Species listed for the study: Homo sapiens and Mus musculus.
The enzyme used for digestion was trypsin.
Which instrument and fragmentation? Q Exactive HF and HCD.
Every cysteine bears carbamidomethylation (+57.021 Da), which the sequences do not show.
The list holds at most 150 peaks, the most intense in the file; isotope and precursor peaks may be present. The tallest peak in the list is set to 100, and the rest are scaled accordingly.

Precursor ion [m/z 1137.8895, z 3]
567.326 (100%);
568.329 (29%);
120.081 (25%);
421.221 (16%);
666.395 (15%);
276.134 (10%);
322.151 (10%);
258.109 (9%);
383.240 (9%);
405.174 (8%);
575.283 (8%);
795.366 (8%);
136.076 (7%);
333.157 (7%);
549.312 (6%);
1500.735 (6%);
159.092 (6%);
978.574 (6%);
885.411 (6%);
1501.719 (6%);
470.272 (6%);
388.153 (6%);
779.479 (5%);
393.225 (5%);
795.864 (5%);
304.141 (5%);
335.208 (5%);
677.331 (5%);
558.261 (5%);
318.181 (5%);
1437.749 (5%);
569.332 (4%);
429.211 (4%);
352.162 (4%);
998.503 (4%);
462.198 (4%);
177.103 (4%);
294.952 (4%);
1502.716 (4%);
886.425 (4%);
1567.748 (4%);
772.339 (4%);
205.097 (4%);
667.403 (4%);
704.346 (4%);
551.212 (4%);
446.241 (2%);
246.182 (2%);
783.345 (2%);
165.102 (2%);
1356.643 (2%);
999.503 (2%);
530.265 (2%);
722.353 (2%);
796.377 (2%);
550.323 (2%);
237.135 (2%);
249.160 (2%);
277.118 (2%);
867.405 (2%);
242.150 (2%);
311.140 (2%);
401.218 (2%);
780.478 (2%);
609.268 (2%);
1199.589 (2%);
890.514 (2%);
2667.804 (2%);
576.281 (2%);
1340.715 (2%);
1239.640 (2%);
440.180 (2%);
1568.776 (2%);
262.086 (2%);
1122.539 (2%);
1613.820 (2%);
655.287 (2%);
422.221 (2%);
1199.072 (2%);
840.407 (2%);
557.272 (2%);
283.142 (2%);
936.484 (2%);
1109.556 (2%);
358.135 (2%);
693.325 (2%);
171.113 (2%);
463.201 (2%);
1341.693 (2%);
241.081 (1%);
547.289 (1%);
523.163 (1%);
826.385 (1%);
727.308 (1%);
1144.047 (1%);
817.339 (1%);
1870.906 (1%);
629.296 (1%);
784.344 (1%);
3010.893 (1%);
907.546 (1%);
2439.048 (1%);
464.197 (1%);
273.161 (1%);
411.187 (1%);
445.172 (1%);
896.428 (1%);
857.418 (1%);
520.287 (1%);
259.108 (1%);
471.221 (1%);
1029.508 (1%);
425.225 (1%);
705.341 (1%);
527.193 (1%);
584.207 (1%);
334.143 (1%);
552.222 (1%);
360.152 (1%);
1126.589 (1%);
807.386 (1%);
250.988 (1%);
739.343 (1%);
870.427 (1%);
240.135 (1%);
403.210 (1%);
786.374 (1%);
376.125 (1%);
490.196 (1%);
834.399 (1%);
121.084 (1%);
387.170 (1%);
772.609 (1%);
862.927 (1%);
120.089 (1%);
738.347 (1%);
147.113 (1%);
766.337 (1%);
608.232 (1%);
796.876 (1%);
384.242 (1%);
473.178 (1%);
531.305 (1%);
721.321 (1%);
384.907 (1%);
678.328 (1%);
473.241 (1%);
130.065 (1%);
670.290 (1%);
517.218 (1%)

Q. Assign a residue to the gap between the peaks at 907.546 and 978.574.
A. A residue mass of 71.037, that of alanine (A), matches the observed gap of 71.028.

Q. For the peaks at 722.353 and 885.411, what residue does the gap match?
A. The peaks are 163.058 apart, matching tyrosine (Y) with residue mass 163.063.

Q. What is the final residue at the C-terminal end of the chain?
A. It is lysine (K).

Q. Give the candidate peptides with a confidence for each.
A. LGFQEFYIQGGDWGSLICTNM[Oxidation]AQLVPSHVK
How sure: very strong

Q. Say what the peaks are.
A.
mz,ion
567.326,y5
568.329,y5 13C
120.081,imm. F
421.221,internal-VPSH
666.395,y6
276.134,internal-FQ
322.151,internal-PSH
258.109,internal-QE
383.240,y3
405.174,internal-FQE
575.283,b5
136.076,imm. Y
333.157,internal-GFQ
549.312,y5-H2O
1500.735,y13
159.092,imm. W
978.574,y9
885.411,b7
470.272,y4
779.479,y7
304.141,internal-PSH-H2O
558.261,b5-NH3
318.181,b3
569.332,y5 13C2
429.211,b4-NH3
998.503,b8
462.198,internal-GFQE
177.103,internal-GF-CO
205.097,internal-GF
667.403,y6 13C
704.346,b6-H2O
446.241,b4
246.182,y2
999.503,b8 13C
722.353,b6
237.135,internal-HV
277.118,internal-EF
867.405,b7-H2O
242.150,internal-IQ
311.140,internal-FY
780.478,y7 13C
890.514,y8-NH3
576.281,b5 13C
1340.715,y12
440.180,internal-EFY
262.086,internal-CT
1613.820,y14
422.221,internal-VPSH 13C
1199.072,y22-NH3^2
557.272,b5-H2O
283.142,internal-FY-CO
358.135,internal-QGGD
171.113,b2
463.201,internal-GFQE 13C
547.289,a5
523.163,internal-CTNM[Oxidation]
907.546,y8
857.418,a7
259.108,internal-EF-H2O
121.084,imm. F 13C
387.170,internal-FQE-H2O
147.113,y1
384.242,y3 13C

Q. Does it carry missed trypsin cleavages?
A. Missed sites: 0.